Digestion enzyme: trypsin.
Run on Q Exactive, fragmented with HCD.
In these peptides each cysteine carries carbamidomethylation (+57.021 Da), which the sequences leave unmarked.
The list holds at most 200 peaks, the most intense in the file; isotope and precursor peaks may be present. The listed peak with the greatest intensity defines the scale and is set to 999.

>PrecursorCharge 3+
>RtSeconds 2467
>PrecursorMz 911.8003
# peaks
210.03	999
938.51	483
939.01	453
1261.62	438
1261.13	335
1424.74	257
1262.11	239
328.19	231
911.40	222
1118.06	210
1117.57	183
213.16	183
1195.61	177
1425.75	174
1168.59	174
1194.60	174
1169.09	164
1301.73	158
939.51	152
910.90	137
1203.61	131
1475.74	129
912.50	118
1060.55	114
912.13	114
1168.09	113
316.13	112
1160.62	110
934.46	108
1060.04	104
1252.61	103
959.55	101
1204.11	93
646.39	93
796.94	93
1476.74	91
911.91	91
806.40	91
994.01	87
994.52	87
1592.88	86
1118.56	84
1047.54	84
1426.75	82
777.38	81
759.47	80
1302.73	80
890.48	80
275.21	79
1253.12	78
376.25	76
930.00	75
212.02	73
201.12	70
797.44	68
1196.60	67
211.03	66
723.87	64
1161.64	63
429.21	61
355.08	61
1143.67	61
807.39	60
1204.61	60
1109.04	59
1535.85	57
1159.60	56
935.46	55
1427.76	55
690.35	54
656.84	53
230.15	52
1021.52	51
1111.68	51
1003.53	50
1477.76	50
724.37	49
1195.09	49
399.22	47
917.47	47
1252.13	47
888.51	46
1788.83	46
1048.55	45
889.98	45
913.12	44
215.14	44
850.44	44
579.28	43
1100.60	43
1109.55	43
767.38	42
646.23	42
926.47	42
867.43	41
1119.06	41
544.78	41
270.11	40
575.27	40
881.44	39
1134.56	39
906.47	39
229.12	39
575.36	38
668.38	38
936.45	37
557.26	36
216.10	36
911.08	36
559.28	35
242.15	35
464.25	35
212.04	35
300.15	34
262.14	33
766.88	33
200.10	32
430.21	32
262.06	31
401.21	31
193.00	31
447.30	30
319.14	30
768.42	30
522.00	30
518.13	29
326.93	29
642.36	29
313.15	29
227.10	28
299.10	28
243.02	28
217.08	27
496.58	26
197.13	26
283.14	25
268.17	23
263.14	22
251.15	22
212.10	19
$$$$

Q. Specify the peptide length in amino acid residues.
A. 26 residues long.

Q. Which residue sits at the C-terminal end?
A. K (lysine).

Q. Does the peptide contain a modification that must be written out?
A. Nope.

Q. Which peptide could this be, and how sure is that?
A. VLDATDNEPWGPHGTALAEIAQATKK [0.99]

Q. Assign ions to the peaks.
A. 200.10 = internal AQ, 201.12 = internal LD-CO, 213.16 = b2+, 217.08 = internal TD, 227.10 = internal EP, 229.12 = internal LD, 230.15 = internal TK, 275.21 = y2+, 300.15 = internal LDA, 328.19 = b3+, 376.25 = y3+, 399.22 = b4+, 401.21 = internal LDAT, 447.30 = y4+, 575.27 = internal PWGPH, 575.36 = y5+, 642.36 = y13-H2O++, 646.39 = y6+, 759.47 = y7+, 768.42 = y15++, 796.94 = y16++, 797.44 = y16++ iso1, 888.51 = y8+, 889.98 = y17++, 890.48 = y17++ iso1, 930.00 = y18-NH3++, 938.51 = y18++, 939.01 = y18++ iso1, 939.51 = y18++ iso2, 959.55 = y9+, 994.01 = y19-H2O++, 994.52 = y19-H2O++ iso1, 1060.04 = y20++, 1060.55 = y20++ iso1, 1109.04 = y21-NH3++, 1109.55 = y21-NH3++ iso1, 1117.57 = y21++, 1143.67 = y11+, 1168.09 = y22++, 1168.59 = y22++ iso1, 1169.09 = y22++ iso2, 1194.60 = y23-H2O++, 1195.09 = y23-H2O++ iso1, 1203.61 = y23++, 1204.11 = y23++ iso1, 1204.61 = y23++ iso2, 1252.13 = y24-H2O++, 1252.61 = y24-NH3++, 1253.12 = y24-NH3++ iso1, 1261.13 = y24++, 1261.62 = y24++ iso1, 1301.73 = y13+, 1302.73 = y13+ iso1, 1535.85 = y15+, 1592.88 = y16+

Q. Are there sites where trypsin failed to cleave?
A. The enzyme failed to cut after K25, giving a count of 1.